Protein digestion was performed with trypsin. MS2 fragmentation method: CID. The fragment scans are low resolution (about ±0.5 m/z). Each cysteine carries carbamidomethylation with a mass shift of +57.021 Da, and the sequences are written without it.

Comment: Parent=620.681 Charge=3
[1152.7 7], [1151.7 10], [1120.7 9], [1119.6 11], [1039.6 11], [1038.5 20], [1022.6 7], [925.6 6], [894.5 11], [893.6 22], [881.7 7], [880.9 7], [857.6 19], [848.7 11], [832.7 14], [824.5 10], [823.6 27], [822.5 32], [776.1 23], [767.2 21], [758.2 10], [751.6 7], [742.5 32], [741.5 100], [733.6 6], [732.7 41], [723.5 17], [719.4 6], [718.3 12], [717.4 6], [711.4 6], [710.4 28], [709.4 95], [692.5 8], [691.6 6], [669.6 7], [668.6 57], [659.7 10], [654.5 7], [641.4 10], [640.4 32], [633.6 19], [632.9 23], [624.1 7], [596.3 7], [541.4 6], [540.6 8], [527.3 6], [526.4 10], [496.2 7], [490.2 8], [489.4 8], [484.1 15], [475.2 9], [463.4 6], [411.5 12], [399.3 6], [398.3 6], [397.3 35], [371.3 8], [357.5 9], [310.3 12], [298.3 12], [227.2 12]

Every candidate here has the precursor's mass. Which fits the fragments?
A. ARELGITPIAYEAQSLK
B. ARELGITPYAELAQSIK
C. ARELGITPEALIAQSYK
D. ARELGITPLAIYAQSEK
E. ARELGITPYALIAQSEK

C = ARELGITPEALIAQSYK. Matched b and y ions per candidate: 10 for A, 11 for B, 23 for C, 9 for D and 9 for E.

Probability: 99%
Annotated peaks: 310.3 -> y2 | 371.3 -> b7^2 | 397.3 -> y3 | 398.3 -> y3 13C | 484.1 -> b9^2 | 527.3 -> b5 | 596.3 -> y5 | 632.9 -> b12^2 | 640.4 -> b6 | 641.4 -> b6 13C | 668.6 -> b13^2 | 692.5 -> y6-NH3 | 709.4 -> y6 | 710.4 -> y6 13C | 723.5 -> b14-H2O^2 or b7-H2O | 732.7 -> b14^2 | 741.5 -> b7 | 742.5 -> b7 13C | 776.1 -> b15^2 | 822.5 -> y7 | 848.7 -> b16-H2O^2 | 857.6 -> b16^2 | 893.6 -> y8 | 894.5 -> y8 13C | 1022.6 -> y9 | 1038.5 -> b10 | 1039.6 -> b10 13C | 1119.6 -> y10 | 1120.7 -> y10 13C | 1151.7 -> b11 | 1152.7 -> b11 13C